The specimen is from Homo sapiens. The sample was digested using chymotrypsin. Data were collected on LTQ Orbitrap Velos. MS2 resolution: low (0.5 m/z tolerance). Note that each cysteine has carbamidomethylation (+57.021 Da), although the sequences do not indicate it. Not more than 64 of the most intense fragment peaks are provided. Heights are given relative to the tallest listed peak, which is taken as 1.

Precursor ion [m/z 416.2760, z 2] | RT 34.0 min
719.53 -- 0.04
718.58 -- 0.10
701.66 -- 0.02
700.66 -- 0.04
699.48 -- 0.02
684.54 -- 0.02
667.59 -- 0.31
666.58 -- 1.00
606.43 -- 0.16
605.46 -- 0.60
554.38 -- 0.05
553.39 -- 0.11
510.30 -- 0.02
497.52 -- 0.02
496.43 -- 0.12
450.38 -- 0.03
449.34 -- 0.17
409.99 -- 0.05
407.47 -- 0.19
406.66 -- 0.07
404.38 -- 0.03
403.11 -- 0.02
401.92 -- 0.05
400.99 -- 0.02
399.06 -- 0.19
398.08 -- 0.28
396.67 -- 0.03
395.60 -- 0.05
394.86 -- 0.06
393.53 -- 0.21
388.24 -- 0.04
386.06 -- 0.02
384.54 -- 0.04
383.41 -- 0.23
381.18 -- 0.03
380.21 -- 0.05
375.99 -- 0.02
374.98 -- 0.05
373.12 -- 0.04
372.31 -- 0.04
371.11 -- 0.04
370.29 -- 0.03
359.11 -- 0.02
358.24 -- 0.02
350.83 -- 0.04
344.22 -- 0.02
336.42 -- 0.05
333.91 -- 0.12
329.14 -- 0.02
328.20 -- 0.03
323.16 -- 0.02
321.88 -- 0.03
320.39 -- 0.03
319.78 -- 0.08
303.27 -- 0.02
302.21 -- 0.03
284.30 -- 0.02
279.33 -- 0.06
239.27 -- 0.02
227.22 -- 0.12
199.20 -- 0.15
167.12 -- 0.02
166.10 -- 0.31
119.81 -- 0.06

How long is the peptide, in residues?
7 residues in total.

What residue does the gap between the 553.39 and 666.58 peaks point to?
A gap of 113.19 fits leucine or isoleucine (L/I), residue mass 113.08.

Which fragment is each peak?
y1	166.10
a2	199.20
b2	227.22
y2	279.33
b6^2	333.91
b3	383.41
b3+i	384.54
precursor-18^2	407.47
y4	449.34
y4+i	450.38
b4	496.43
b4+i	497.52
b5	553.39
b5+i	554.38
y5	605.46
y5+i	606.43
b6	666.58
b6+i	667.59
y6	718.58
y6+i	719.53

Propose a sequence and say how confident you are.
LLRIGLF
Match probability: 98%